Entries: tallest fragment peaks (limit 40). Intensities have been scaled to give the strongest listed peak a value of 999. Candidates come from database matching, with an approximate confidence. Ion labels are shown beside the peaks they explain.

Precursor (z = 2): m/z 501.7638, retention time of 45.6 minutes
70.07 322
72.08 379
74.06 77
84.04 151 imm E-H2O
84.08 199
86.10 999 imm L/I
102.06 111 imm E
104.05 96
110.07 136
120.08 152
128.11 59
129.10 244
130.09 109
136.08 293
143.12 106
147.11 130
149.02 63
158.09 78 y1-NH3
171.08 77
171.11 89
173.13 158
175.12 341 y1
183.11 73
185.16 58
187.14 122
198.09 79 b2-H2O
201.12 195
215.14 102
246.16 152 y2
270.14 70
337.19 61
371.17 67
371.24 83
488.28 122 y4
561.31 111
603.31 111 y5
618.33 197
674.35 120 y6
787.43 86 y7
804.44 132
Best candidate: QSLADIEAR
How sure: 0.99
Other contenders: none close
PTMs: none
Chemical formula: C41H71N13O16
Calculated monoisotopic mass: 1001.5142 Da
Backbone bonds with an ion: 6 of 8

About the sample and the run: Biological source: Schistosoma mansoni. The sample: material: male head; time: adult, 45 days after mouse infection; sex: male. Enzymatic digestion was performed using trypsin.